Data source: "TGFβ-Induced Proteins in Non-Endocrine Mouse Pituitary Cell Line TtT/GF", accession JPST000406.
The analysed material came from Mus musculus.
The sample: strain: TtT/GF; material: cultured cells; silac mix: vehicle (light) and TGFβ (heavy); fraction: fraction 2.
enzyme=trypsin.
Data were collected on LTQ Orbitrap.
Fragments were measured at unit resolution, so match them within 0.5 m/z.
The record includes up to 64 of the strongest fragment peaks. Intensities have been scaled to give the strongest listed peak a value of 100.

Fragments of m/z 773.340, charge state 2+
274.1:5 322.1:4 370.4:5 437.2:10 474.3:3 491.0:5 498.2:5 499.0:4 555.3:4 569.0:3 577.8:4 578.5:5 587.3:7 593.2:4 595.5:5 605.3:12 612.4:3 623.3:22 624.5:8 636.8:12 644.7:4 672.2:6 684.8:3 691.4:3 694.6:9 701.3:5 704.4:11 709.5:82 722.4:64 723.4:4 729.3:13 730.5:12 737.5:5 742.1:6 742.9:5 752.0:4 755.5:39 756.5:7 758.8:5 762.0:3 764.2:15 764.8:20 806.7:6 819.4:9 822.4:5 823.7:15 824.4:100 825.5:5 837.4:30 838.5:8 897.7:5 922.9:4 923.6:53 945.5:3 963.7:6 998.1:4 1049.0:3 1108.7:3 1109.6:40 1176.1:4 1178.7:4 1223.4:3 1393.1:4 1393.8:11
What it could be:
- SGEYWVDPNQGC(cam)K(+6) (99%)
Mods: carbamidomethylation on C12 and a heavy SILAC label on K13; Calculated monoisotopic mass: 1544.6661 Da; Share of listed intensity explained: 66%; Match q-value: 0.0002; Protein: Collagen alpha-1(III) chain (Col3a1, P08121); Residues: 1272-1284; Species: Mus musculus; Stretches of unproven order: S1-E3, Q10-C12
Peak identities: 498.2 (y4); 612.4 (y5); 709.5 (y6); 824.4 (y7); 923.6 (y8); 1109.6 (y9); 555.3 (y9²⁺); 636.8 (y10²⁺); 274.1 (b3); 437.2 (b4); 623.3 (b5); 722.4 (b6); 837.4 (b7); 1393.8 (b12); 691.4 (y6-H2O); 605.3 (b5-H2O); 704.4 (b6-H2O); 819.4 (b7-H2O); 764.2 (precursor-H2O²⁺); 624.5 (b5+i); 723.4 (b6+i); 825.5 (y7+i); 838.5 (b7+i)